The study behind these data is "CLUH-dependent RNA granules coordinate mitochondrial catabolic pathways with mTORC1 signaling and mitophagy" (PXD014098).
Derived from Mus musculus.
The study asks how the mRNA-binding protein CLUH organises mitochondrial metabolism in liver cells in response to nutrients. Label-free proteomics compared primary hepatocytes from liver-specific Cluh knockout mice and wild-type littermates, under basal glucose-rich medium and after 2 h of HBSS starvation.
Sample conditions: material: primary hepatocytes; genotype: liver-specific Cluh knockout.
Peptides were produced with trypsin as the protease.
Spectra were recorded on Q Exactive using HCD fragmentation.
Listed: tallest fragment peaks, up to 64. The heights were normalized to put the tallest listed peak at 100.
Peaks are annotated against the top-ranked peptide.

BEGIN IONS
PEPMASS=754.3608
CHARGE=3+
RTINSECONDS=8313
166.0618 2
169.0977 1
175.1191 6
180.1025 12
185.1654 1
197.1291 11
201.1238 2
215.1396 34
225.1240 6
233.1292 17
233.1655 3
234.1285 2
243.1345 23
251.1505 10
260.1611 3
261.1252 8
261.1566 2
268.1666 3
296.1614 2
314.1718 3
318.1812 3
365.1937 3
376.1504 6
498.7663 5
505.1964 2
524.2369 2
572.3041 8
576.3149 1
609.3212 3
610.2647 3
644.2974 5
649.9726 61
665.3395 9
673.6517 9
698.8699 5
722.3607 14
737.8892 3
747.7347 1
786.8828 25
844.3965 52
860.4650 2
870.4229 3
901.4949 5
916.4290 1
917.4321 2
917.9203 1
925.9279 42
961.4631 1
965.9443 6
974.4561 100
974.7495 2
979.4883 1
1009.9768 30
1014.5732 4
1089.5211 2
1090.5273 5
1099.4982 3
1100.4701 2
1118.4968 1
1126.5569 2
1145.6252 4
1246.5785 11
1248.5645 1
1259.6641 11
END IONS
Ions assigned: 974.46 y16++ | 649.97 y16+++ | 844.40 y14++ | 925.93 y15++ | 215.14 a2+ | 1009.98 y17++ | 786.88 y13++ | 243.13 b2+ | 233.13 internal-PY-CO | 722.36 y12++ | 665.34 y11++ | 673.65 y17+++ | 261.13 internal-PY | 572.30 y10++ | 965.94 y16-NH3++ | 225.12 b2-H2O+ | 175.12 y1+ | 376.15 internal-PYD | 498.77 y9++ | 314.17 b3+ | 1100.47 b9-H2O+ | 1126.56 y10-NH3+ | 505.20 internal-PYDE | 296.16 b3-H2O+ | 169.10 internal-AP | 576.31 y6+
Possible peptides:
1. ELAPYDENWFYTRAASTAR (99%)
Modifications: none; Elemental formula: C102H145N27O32; Error: +2.5 ppm; Organism: Mus musculus; Precursor neutral mass: 2260.061 Da